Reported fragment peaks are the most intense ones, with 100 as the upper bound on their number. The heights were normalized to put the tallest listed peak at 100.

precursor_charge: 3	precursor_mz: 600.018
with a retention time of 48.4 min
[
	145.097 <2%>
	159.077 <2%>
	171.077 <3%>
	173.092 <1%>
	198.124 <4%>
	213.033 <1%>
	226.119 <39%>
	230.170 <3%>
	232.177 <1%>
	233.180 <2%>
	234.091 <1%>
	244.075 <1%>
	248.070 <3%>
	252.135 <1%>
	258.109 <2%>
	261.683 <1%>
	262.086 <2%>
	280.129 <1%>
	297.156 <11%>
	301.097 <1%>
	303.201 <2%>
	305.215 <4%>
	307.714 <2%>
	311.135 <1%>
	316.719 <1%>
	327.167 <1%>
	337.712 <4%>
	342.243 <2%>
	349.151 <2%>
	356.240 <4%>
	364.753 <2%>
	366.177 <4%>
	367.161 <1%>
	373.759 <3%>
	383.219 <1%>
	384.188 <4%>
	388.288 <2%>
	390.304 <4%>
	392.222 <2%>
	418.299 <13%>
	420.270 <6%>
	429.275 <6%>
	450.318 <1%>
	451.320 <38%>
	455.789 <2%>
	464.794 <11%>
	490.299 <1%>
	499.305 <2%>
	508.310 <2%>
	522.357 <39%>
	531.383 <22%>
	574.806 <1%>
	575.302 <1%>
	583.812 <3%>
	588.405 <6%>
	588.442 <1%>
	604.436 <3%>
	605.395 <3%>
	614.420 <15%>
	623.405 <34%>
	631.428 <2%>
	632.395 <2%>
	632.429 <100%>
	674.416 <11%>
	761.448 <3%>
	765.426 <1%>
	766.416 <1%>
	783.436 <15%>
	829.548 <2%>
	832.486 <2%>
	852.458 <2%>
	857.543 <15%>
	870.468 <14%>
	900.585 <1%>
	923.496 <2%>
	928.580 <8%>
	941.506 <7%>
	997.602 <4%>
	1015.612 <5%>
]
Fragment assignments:
  451.320 y1
  522.357 y2
  261.683 y2^2
  623.405 y3
  783.436 y4
  392.222 y4^2
  870.468 y5
  941.506 y6
  583.812 y8^2
  418.299 b1
  531.383 b2
  632.429 b3
  857.543 b5
  928.580 b6
  1015.612 b7
  605.395 y3-H2O
  303.201 y3-H2O^2
  765.426 y4-H2O
  766.416 y4-NH3
  383.219 y4-H2O^2
  852.458 y5-H2O
  923.496 y6-H2O
  574.806 y8-H2O^2
  575.302 y8-NH3^2
  614.420 b3-H2O
  997.602 b7-H2O
  390.304 a1
  604.436 a3
  829.548 a5
  900.585 a6
  145.097 int(TA-CO)
  159.077 int(AS)
  173.092 int(TA)
  198.124 int(PQ-CO)
  226.119 int(PQ)
  234.091 int(C[Carbamidomethyl]T-CO)
  244.075 int(C[Carbamidomethyl]T-H2O)
  248.070 int(SC[Carbamidomethyl])
  262.086 int(C[Carbamidomethyl]T)
  297.156 int(PQA)
  327.167 int(TPQ)
  384.188 int(PQAS)
  305.215 intact tag
Best match: [TMTpro]-LLTPQASC[Carbamidomethyl]TAK[TMTpro] - 0.99
Mods: a TMTpro tag on the N-terminus, carbamidomethylation on C8 and a TMTpro tag on K11 | Elemental formula: C66[13C]14H138N16[15N]4O23S | Share of listed intensity explained: 81% | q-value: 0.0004 | Precursor neutral mass: 1797.032 Da | Stretches of unproven order: P4-Q5

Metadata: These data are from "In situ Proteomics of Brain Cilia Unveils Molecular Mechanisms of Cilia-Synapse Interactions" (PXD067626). Sample species: Mus musculus. Recorded for this sample: extract: streptavidin-enriched biotinylated proteins; fraction: fraction 10. The peptides result from digestion with trypsin. Fragmentation used: HCD.